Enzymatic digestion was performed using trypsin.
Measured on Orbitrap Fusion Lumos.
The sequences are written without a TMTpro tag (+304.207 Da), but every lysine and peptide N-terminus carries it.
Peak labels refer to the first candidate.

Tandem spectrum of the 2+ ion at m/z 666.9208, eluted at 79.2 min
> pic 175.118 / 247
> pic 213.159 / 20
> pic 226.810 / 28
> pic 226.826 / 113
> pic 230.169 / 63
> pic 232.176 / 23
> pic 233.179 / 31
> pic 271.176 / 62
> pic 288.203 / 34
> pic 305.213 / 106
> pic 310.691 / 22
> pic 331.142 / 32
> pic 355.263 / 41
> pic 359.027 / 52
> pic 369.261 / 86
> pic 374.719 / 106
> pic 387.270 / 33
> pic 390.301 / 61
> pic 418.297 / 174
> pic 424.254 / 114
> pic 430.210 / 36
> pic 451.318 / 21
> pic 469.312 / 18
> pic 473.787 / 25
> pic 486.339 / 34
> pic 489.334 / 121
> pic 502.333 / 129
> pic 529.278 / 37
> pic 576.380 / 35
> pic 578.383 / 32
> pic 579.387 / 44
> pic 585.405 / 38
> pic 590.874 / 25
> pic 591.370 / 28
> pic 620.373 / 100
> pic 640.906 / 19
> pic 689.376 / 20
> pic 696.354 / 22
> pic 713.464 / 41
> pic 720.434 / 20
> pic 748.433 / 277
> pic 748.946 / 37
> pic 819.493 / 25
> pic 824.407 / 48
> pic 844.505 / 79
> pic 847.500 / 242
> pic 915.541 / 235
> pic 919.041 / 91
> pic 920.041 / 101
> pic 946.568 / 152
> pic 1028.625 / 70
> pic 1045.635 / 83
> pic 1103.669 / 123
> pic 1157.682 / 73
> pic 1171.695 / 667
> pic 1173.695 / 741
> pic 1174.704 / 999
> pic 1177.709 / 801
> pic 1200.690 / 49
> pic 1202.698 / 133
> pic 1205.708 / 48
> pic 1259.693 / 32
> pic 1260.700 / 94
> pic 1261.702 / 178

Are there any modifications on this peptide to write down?
No reportable modification.

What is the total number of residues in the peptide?
Length: 9 residues.

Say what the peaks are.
{"y1 +R": 175.118, "y2 +L": 288.203, "y3 +V": 387.270, "y4 +V": 486.339, "y5 +V": 585.405, "y6 +Q": 713.464, "y7 +M": 844.505, "y8 +A": 915.541, "b1 +L": 418.297, "b2 +A": 489.334, "b3 +M": 620.373, "b4 +Q": 748.433, "b5 +V": 847.500, "b6 +V": 946.568, "b7 +V": 1045.635, "y2-NH3": 271.176, "y3-H2O": 369.261, "y4-NH3": 469.312, "a1": 390.301, "a4": 720.434, "internal AMQ": 331.142, "internal AMQV": 430.210, "cleaved tag": 305.213}

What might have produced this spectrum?
LAMQVVVLR
Estimated probability: 99%

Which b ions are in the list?
b1, b2, b3, b4, b5, b6 and b7.

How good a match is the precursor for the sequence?
The calculated m/z comes out at 666.9215, for an error of -1.0 ppm.

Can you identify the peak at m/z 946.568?
The ion observed at m/z 946.568 is b6. It represents the first 6 residues (LAMQVV), charge 1+.